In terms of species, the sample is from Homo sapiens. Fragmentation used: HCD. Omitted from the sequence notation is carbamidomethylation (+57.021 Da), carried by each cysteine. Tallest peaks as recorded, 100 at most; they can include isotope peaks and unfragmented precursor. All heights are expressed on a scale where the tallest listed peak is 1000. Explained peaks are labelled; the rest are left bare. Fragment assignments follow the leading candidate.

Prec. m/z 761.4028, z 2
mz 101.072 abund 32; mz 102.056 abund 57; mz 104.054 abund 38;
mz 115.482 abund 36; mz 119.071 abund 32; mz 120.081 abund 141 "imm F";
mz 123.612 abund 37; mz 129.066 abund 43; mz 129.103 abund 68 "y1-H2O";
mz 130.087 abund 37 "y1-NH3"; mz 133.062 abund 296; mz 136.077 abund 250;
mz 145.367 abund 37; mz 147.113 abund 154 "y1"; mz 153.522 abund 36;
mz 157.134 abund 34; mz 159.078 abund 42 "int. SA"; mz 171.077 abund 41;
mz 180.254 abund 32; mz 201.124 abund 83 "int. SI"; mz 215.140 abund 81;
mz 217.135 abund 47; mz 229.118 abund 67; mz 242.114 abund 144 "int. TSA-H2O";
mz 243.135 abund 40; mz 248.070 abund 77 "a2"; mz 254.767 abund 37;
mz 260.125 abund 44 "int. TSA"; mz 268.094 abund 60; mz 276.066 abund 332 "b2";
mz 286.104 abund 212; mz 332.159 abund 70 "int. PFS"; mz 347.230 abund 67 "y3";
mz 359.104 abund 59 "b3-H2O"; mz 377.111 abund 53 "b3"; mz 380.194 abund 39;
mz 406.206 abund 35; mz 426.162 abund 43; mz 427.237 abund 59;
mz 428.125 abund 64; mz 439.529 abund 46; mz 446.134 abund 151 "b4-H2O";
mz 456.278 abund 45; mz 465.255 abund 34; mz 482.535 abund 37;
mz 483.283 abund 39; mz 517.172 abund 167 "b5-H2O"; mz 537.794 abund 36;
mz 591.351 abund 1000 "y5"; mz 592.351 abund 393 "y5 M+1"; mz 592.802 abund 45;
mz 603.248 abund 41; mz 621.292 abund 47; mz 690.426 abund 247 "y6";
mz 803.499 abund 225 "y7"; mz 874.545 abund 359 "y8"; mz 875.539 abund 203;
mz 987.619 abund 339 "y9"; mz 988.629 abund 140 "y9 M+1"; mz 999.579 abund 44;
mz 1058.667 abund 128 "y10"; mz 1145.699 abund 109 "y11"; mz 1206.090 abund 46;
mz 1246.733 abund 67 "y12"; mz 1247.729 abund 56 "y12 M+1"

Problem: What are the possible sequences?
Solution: {"DCTSALALVPFSIK": "almost certain"}

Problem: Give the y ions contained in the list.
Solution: y1, y3, y5, y6, y7, y8, y9, y10, y11 and y12.